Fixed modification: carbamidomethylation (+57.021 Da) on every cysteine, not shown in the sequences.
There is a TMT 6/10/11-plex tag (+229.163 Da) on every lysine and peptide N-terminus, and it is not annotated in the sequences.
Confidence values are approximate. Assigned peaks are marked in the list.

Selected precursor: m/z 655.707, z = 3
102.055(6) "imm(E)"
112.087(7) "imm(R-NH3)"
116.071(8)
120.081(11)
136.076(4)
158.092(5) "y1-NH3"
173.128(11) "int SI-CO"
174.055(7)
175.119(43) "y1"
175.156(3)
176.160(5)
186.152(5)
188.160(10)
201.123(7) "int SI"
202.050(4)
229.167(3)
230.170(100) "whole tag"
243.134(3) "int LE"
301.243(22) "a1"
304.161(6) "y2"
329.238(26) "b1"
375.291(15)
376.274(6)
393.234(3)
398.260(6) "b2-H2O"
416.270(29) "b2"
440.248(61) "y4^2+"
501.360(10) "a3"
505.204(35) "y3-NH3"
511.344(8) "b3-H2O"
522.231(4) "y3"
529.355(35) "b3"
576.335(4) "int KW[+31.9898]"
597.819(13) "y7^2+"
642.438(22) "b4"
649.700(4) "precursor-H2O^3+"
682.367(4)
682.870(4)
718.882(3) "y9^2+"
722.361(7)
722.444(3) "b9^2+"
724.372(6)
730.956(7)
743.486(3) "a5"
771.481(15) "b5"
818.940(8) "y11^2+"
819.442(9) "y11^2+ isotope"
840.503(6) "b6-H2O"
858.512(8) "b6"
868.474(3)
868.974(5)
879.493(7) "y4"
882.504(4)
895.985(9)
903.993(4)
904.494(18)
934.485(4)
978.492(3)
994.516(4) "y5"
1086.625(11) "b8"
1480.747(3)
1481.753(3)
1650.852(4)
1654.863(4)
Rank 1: VSILESLDKW[+31.9898]ER
Posterior probability: 90%
Modified residues: dioxidation on W10; Explained intensity: 75%; Bond coverage: 11 of 11; Residues the ladder does not order: none

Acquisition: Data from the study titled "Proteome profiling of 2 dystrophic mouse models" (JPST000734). The sample comes from Mus musculus. Conditions of this sample: strain: C57BL/6 background; material: tibialis anterior muscle; health: mixed: healthy and Duchenne muscular dystrophy models; multiplexed genotypes: wild type, mdx, mdx52 (3 mice each); fraction: IEF fraction 67. Peptides were generated by digestion with trypsin. Which instrument and fragmentation? Q Exactive and HCD.